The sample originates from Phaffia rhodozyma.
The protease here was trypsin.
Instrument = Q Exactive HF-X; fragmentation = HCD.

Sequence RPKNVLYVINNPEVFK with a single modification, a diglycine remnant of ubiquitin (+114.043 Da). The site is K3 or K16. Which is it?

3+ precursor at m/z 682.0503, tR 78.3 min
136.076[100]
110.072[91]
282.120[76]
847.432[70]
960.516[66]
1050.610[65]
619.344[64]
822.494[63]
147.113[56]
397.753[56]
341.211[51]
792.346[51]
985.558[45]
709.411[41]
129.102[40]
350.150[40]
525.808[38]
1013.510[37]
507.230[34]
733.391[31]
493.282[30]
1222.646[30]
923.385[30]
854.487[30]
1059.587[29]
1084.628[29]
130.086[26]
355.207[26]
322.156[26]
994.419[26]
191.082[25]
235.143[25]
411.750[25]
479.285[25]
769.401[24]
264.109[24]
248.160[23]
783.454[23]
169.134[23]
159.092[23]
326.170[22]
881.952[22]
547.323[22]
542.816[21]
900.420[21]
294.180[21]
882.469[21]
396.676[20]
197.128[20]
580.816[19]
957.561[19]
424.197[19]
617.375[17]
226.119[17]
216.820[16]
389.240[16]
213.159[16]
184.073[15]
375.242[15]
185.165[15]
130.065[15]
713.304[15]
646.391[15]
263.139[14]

Supporting ion data: y5 at 619.344, b6 at 822.494 and y8 at 960.516. Fit: K3, not K16. Site assignment: K3 (RPK(+114.04)NVLYVINNPEVFK).

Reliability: 0.99
Matched peaks: 129.102 is y1-H2O; 130.086 is y1-NH3; 136.076 is imm Y; 147.113 is y1; 197.128 is y3^2+; 294.180 is y2; 326.170 is int(PEV); 355.207 is b5^2+; 411.750 is b6^2+; 493.282 is b7^2+; 542.816 is b8^2+; 619.344 is y5; 709.411 is b5; 733.391 is y6; 822.494 is b6; 847.432 is y7; 957.561 is a7; 960.516 is y8; 985.558 is b7; 1059.587 is y9; 1084.628 is b8; 1222.646 is y10